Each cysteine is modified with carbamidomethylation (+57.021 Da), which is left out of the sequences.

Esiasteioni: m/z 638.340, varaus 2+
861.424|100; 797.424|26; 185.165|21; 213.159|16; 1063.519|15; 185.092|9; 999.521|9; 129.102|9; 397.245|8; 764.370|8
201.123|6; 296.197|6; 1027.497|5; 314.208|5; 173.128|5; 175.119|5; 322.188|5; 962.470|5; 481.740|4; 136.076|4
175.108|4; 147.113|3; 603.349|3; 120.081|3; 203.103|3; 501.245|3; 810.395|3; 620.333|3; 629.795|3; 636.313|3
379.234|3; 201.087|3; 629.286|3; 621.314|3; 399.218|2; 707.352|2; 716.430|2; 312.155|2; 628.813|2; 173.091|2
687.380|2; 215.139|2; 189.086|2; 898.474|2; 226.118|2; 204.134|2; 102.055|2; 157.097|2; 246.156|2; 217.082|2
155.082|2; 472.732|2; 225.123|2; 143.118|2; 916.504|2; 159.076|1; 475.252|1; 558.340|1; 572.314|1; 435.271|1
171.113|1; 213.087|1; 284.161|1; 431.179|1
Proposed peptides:
1. LVTTPGASGAVM[Oxidation]R	very high, 99%
Mods: oxidation on M12 | Calculated mass: 1274.6653 Da | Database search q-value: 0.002
Peaks accounted for: [(143.12, "int. AV-CO"), (155.08, "int. PG"), (159.08, "int. AS"), (171.11, "int. AV"), (173.13, "int. VT-CO"), (175.11, "int. TT-CO"), (175.12, "y1"), (185.09, "int. TT-H2O"), (185.17, "a2"), (201.12, "int. VT"), (203.10, "int. TT"), (213.16, "b2"), (226.12, "int. PGA"), (296.20, "b3-H2O"), (314.21, "b3"), (397.25, "b4-H2O"), (472.73, "y10-H2O++"), (481.74, "y10++"), (572.31, "y6-CH4SO"), (636.31, "y6"), (707.35, "y7"), (764.37, "y8"), (797.42, "y9-CH4SO"), (861.42, "y9"), (898.47, "y10-CH4SO"), (962.47, "y10"), (999.52, "y11-CH4SO"), (1063.52, "y11")]

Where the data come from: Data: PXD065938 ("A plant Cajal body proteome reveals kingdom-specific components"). Material from Nicotiana benthamiana was analysed. Sample details: material: leaf nuclear fractions and isolated Cajal bodies; extract: fluorescence-activated sorted nuclei and particles, crosslink reversed; method: label-free, Orbitrap Exploris 480, top20 HCD; pooled peak list. Enzymatic digestion was performed using trypsin. The software merged each recognised isotope cluster into one peak at charge 1.